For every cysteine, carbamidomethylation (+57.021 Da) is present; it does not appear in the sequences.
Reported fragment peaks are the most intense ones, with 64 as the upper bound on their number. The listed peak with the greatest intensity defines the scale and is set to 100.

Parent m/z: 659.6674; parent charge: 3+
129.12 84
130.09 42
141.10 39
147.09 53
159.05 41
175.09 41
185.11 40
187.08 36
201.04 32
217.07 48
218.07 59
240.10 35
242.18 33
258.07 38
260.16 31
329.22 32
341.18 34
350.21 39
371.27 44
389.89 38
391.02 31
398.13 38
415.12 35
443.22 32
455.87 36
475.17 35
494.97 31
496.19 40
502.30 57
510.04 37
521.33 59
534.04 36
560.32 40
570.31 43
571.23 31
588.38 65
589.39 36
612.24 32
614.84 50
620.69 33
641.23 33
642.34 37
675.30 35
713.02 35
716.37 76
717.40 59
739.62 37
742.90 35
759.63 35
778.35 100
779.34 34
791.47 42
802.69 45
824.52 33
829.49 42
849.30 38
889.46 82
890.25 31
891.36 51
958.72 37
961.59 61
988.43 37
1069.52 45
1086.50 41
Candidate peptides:
1. DEEKM[Oxidation]ELQEIQLKEAK, toss-up, 50%
2. DEEKM[Oxidation]EIQEIQLKEAK, toss-up, 50%
Neutral mass: 1975.980 Da
Fragment ions, assuming the first:
* 147.09 = y1
* 218.07 = y2
* 475.17 = y4
* 588.38 = y5
* 716.37 = y6
* 829.49 = y7
* 1086.50 = y9
* 802.69 = y13^2+
* 778.35 = b6
* 891.36 = b7
* 129.12 = y1-18
* 217.07 = a2
* 779.34 = b6 isotope

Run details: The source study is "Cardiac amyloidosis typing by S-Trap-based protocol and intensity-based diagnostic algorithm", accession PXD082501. Species sampled: Homo sapiens. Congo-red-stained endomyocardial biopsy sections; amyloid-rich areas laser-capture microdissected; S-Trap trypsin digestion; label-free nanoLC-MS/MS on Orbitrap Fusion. Sample conditions: material: endomyocardial biopsy, amyloid-rich microdissected area; clinical group: cardiac amyloidosis; extract: S-Trap tryptic digest. Digested with trypsin. Tandem mass spectra were obtained on Orbitrap Fusion by means of HCD fragmentation. Fragments were measured at unit resolution, so match them within 0.5 m/z.